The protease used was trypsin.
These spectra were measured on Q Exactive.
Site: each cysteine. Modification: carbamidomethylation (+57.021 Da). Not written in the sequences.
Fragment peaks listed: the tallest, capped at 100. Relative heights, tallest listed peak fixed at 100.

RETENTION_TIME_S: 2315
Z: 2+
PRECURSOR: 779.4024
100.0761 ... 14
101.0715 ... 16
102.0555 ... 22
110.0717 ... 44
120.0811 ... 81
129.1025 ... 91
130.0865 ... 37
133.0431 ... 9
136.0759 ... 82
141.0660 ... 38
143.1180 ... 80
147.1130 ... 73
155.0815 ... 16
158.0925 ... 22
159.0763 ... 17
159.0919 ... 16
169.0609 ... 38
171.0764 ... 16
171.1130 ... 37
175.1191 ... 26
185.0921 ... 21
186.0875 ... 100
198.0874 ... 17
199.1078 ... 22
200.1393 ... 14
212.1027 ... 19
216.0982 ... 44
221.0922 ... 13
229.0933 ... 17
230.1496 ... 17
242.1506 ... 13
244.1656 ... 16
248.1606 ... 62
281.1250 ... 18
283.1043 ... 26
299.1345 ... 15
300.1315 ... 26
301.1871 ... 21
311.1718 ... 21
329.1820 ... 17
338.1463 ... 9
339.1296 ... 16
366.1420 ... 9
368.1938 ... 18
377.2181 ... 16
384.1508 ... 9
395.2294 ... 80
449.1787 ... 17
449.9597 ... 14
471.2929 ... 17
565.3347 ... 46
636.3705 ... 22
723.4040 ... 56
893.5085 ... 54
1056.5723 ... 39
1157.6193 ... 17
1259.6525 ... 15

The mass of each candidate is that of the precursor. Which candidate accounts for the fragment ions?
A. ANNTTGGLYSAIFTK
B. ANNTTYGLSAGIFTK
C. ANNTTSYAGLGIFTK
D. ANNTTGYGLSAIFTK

Answer: B (ANNTTYGLSAGIFTK). b and y ions with a match: 7 for A, 11 for B, 8 for C and 7 for D.

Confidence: firm, 99%
Peak labels: b2 = 186.0875 | y1-18 = 129.1025 | immonium Y = 136.0759 | immonium F = 120.0811 | int GL-28 = 143.1180 | y3 = 395.2294 | y1 = 147.1130 | y2 = 248.1606 | y7 = 723.4040 | y9 = 893.5085 | y5 = 565.3347 | int NT = 216.0982 | y10 = 1056.5723 | b2-17 = 169.0609 | int SA-18 = 141.0660 | y1-17 = 130.0865 | int GL = 171.1130 | b3 = 300.1315 | b3-17 = 283.1043 | y6 = 636.3705 | a2 = 158.0925 | y11 = 1157.6193 | int NT-18 = 198.0874 | int NN = 229.0933 | int GLSA = 329.1820 | y2-18 = 230.1496 | int SA = 159.0763 | y3-18 = 377.2181 | int YG = 221.0922 | int AGI = 242.1506 | b4-17 = 384.1508